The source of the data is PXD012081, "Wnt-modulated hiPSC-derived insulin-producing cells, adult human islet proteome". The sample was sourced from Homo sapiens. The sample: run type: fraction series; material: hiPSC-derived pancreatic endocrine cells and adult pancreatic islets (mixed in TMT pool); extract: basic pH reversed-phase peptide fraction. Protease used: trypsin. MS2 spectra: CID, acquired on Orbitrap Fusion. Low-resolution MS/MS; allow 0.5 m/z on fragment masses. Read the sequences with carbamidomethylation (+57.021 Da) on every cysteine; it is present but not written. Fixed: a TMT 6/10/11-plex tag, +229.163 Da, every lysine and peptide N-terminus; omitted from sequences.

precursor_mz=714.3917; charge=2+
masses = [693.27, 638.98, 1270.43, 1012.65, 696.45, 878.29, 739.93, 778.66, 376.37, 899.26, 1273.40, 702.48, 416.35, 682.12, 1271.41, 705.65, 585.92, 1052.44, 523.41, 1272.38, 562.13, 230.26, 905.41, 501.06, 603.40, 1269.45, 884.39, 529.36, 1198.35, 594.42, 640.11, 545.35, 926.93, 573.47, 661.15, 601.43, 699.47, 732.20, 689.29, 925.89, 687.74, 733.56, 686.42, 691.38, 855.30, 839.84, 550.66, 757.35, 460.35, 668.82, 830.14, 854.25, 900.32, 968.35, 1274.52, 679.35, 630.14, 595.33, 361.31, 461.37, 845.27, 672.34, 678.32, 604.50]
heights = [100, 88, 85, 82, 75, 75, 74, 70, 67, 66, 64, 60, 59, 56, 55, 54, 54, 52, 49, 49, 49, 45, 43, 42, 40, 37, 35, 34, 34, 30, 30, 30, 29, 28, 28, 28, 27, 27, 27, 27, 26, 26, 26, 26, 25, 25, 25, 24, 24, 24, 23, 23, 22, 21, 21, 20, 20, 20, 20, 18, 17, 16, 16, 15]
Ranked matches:
* WLCSEFK 95%
Mods: only the fixed ones
Precursor error: +0.3 ppm
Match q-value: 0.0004
Source protein: Tyrosyl-DNA phosphodiesterase 1 (TDP1, Q9NUW8)
Position in protein: 411-417
Species: Homo sapiens
Stretches of unproven order: S4-E5
Ion assignments: 376.37 is y1; 416.35 is b1; 523.41 is y2; 529.36 is b2; 689.29 is b3; 705.65 is prec-H2O++; 899.26 is y5; 900.32 is y5 isotope; 905.41 is b5; 1012.65 is y6; 1052.44 is b6